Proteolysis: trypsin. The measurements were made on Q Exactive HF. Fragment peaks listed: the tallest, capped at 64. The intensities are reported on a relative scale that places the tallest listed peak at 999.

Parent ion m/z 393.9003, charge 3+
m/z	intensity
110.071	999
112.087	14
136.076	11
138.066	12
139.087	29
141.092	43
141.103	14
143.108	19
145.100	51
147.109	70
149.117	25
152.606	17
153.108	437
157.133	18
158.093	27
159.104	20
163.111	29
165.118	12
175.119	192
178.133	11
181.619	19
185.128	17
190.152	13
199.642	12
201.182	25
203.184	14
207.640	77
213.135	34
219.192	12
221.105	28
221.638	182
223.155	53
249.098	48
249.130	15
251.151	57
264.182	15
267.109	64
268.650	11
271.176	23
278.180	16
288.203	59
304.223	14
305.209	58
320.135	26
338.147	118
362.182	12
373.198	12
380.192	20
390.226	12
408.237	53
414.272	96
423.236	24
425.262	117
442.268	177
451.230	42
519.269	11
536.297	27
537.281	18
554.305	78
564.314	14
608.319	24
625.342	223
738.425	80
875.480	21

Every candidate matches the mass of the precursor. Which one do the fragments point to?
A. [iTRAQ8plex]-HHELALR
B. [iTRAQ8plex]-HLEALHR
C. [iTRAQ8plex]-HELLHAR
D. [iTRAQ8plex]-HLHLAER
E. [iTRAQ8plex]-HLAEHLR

Answer: E, [iTRAQ8plex]-HLAEHLR. b and y ions with a match: 5 for A, 8 for B, 4 for C, 6 for D and 10 for E.

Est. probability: 0.99
Annotation: [(110.071, "H immonium"), (112.087, "R-NH3 immonium"), (157.133, "internal-LA-CO"), (158.093, "y1-NH3"), (175.119, "y1"), (185.128, "internal-LA"), (213.135, "y3++"), (221.638, "b1++"), (223.155, "internal-HL-CO"), (249.098, "internal-EH-H2O"), (251.151, "internal-HL"), (267.109, "internal-EH"), (268.650, "y4-H2O++"), (271.176, "y2-NH3"), (278.180, "b2++"), (288.203, "y2"), (320.135, "internal-AEH-H2O"), (338.147, "internal-AEH"), (362.182, "internal-EHL-H2O"), (380.192, "internal-EHL"), (408.237, "y3-NH3"), (414.272, "a1"), (425.262, "y3"), (442.268, "b1"), (451.230, "internal-LAEH"), (536.297, "y4-H2O"), (537.281, "y4-NH3"), (554.305, "y4"), (608.319, "y5-NH3"), (625.342, "y5"), (738.425, "y6")]